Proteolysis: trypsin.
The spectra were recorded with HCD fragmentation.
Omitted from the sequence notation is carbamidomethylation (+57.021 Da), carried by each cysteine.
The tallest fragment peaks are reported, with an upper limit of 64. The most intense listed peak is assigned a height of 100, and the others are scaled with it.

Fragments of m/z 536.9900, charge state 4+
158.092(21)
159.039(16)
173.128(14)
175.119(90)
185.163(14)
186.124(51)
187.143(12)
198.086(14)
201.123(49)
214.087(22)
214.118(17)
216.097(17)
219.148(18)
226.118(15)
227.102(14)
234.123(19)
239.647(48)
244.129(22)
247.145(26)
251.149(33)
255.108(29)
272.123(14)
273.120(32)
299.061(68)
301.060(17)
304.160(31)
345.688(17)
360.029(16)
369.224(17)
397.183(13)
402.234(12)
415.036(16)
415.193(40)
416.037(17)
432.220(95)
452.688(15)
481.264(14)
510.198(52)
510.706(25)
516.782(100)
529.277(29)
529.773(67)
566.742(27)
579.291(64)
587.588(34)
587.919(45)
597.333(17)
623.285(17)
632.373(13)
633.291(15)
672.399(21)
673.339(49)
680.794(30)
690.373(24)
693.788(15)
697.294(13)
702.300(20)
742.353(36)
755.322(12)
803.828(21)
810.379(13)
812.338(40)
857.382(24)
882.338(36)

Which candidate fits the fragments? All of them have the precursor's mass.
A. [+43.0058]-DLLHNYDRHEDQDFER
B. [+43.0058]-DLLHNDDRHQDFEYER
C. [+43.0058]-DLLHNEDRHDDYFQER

Answer: C
Number of matched b and y ions: 8 for A, 7 for B and 13 for C.

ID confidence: 0.99
Fragment assignments:
  175.119 y1
  304.160 y2
  432.220 y3
  579.291 y4
  742.353 y5
  857.382 y6
  633.291 y9 2+
  755.322 y11 2+
  812.338 y12 2+
  587.588 y13 3+
  159.039 b1
  272.123 b2
  702.300 b11 2+
  158.092 y1-NH3
  415.193 y3-NH3
  803.828 y12-NH3 2+
  693.788 b11-NH3 2+
  244.129 a2
  587.919 y13 3+ iso1